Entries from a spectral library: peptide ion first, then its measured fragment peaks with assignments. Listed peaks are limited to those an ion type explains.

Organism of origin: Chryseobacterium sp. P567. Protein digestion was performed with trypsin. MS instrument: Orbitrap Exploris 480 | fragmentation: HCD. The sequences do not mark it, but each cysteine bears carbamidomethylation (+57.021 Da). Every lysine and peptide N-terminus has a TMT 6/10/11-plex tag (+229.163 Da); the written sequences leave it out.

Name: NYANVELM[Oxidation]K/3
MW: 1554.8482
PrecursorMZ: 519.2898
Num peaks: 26
136.076 38 Y immonium
201.123 4 VE-CO internal
229.119 4 VE internal
230.159 7 y2-CH4SO++
230.171 36 tag ion
262.159 5 y2++
286.702 4 y3-CH4SO++
318.702 4 y3++
344.213 16 b1
376.276 63 y1
459.313 39 y2-CH4SO
479.282 7 a2
507.276 49 b2
523.310 26 y2
550.318 4 a3
572.396 39 y3-CH4SO
578.313 41 b3
636.395 19 y3
664.361 8 a4
692.356 100 b4
701.439 19 y4-CH4SO
747.431 6 y4-H2O
763.428 8 a5
765.438 7 y4
791.424 20 b5
920.466 15 b6
Estimated confidence: high, 99%